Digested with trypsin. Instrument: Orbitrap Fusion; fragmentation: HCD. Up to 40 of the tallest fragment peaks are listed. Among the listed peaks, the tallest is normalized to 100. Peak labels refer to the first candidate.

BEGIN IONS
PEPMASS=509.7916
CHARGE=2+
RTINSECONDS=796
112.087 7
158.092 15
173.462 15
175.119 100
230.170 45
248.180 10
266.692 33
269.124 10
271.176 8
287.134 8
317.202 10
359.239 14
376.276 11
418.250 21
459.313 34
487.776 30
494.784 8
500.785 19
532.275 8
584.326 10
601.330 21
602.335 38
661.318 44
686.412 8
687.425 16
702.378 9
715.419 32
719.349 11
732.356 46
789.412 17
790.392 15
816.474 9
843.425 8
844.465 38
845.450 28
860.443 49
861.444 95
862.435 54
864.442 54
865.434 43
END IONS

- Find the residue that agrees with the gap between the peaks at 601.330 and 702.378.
  Peak-to-peak difference 101.048; matches threonine (T), residue mass 101.048.

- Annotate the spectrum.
  175.12: y1 +R | 601.33: y5 | 702.38: y6 +T | 317.20: b1 +[TMT6plex]-S | 418.25: b2 +T | 602.34: b4 +PS | 715.42: b5 +L | 844.47: b6 +E | 158.09: y1-NH3 | 287.13: y2-NH3 | 584.33: b4-H2O | 687.43: a5 | 500.79: prec-H2O++ | 112.09: immonium R-NH3 | 230.17: cleaved tag

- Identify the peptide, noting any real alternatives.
  [TMT6plex]-STPSLER
Assignment confidence: confident
Competing matches: none close

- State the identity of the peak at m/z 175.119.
  The peak at m/z 175.119 is the ion y1, which here means the last residue (R), charge 1+.

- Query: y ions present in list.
  y1, y5 and y6.

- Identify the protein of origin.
  IQ motif and SEC7 domain-containing protein 1 (IQSEC1, Q6DN90), residues 361 to 367.